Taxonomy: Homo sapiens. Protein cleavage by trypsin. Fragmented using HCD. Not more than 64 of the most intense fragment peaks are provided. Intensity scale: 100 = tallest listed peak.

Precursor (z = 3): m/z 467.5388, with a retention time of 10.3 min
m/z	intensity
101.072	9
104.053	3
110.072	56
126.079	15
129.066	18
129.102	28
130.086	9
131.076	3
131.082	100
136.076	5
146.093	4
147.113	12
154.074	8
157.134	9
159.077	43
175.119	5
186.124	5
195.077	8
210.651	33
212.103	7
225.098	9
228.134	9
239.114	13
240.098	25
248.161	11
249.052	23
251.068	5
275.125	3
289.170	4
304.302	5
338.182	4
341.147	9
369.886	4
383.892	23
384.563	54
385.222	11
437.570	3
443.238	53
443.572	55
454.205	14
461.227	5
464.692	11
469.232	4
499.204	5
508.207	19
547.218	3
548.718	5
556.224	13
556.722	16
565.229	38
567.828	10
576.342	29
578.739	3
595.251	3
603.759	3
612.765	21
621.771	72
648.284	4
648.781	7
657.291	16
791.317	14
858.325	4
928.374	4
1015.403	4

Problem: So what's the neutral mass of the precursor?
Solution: The neutral mass is 1399.595 Da, from (m/z − 1.00728) × 3.

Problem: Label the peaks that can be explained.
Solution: 147.113 (y1 +K), 248.161 (y2 +T), 385.222 (y3 +H), 791.317 (y6 +C[Carbamidomethyl]MD), 928.374 (y7 +H), 464.692 (y7(2+)), 1015.403 (y8 +S), 508.207 (y8(2+)), 565.229 (y9(2+) +N), 621.771 (y10(2+) +L), 657.291 (y11(2+) +A), 159.077 (b2 +SA), 129.102 (y1-18), 130.086 (y1-17), 499.204 (y8-18(2+)), 556.224 (y9-18(2+)), 556.722 (y9-17(2+)), 612.765 (y10-18(2+)), 648.284 (y11-18(2+)), 648.781 (y11-17(2+)), 131.082 (a2), 225.098 (internal SH), 228.134 (internal LN), 239.114 (internal HT), 104.053 (imm M), 110.072 (imm H)

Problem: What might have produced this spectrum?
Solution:
#1 SALNSHC[Carbamidomethyl]MDHTK, probability 0.99

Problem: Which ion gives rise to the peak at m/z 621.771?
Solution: The peak at m/z 621.771 is the ion y10(2+), which here means the last 10 residues (LNSHCMDHTK), charge 2+.

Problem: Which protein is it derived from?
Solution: Zinc finger protein 284 (ZNF284, Q2VY69), residues 328 to 339.

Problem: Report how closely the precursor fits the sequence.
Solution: The calculated value is m/z 467.5397, and the resulting error is -1.9 ppm.

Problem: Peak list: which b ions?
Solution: b2.